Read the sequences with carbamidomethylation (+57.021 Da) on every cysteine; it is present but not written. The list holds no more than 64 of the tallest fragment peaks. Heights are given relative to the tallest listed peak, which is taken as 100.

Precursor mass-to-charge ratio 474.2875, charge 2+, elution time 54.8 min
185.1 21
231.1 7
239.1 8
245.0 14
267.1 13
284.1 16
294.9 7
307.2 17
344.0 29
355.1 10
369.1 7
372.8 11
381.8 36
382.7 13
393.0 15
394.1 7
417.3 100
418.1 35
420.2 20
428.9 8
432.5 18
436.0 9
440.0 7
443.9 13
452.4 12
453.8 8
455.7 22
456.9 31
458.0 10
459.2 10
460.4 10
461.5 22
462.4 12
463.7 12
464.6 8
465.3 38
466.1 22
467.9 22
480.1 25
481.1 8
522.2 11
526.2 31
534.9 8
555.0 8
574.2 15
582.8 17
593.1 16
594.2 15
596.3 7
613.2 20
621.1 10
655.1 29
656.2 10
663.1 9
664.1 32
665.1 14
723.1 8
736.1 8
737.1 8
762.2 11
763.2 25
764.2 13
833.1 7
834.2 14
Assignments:
  393.0 y3 +AFR
  480.1 y4 +S
  593.1 y5 +L
  664.1 y6 +A
  763.2 y7 +V
  185.1 b2 +AL
  284.1 b3 +V
  355.1 b4 +A
  555.0 b6 +LS
  440.0 a5
  465.3 precursor-H2O++
  481.1 y4 isotope
  665.1 y6 isotope
  764.2 y7 isotope
Match: ALVALSAFR
Confidence in the match: 99%
Alternative assignments: n/a
Modifications: none | Monoisotopic mass: 946.5600 Da | Precursor mass error: +0.5 ppm | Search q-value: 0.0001 | Observed mass: 946.560 Da

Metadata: The protein sample was treated with trypsin for digestion. The experiment used CID for fragmentation. MS2 resolution: low (0.5 m/z tolerance).